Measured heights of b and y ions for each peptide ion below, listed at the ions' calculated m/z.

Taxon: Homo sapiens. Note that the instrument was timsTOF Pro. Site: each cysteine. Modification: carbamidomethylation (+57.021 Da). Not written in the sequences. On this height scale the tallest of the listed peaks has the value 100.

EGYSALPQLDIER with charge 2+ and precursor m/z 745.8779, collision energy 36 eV
1. 304.162: 16 = y2
2. 417.246: 5 = y3
3. 437.167: 15 = b4
4. 508.204: 2 = b5
5. 532.273: 23 = y4
6. 621.288: 16 = b6
7. 645.357: 22 = y5
8. 773.415: 23 = y6
9. 846.399: 12 = b8
10. 870.468: 100 = y7
11. 983.552: 37 = y8
12. 1054.589: 14 = y9
13. 1074.510: 9 = b10
14. 1141.621: 22 = y10
15. 1361.706: 11 = y12

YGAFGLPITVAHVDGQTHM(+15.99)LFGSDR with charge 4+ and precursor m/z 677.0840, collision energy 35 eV
1. 290.146: 100 = y2
2. 439.198: 78 = b4
3. 496.219: 74 = b5
4. 581.268: 79 = y5
5. 694.352: 74 = y6
6. 943.944: 81 = y17(2+)
7. 978.446: 62 = y8
8. 1049.013: 70 = y19(2+)

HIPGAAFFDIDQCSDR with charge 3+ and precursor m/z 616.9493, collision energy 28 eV
1. 251.150: 36 = b2
2. 377.178: 42 = y3
3. 476.262: 36 = b5
4. 537.209: 22 = y4
5. 547.299: 37 = b6
6. 665.267: 25 = y5
7. 694.367: 44 = b7
8. 780.294: 100 = y6
9. 841.436: 48 = b8
10. 893.378: 18 = y7
11. 956.462: 35 = b9
12. 1008.405: 31 = y8
13. 1155.474: 24 = y9

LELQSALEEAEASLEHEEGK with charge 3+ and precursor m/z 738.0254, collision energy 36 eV
1. 243.134: 61 = b2
2. 333.177: 31 = y3
3. 356.218: 24 = b3
4. 462.219: 58 = y4
5. 464.722: 45 = y8(2+)
6. 484.277: 48 = b4
7. 599.278: 59 = y5
8. 600.281: 39 = y11(2+)
9. 642.346: 42 = b6
10. 664.802: 56 = y12(2+)
11. 728.321: 58 = y6
12. 729.323: 28 = y13(2+)
13. 755.430: 29 = b7
14. 785.865: 67 = y14(2+)
15. 841.405: 26 = y7
16. 864.900: 100 = y16(2+)
17. 928.437: 47 = y8
18. 928.929: 43 = y17(2+)
19. 985.471: 43 = y18(2+)
20. 999.474: 33 = y9
21. 1033.482: 42 = b19(2+)
22. 1084.552: 40 = b10
23. 1128.517: 28 = y10
24. 1199.554: 38 = y11
25. 1328.596: 30 = y12
26. 1570.723: 52 = y14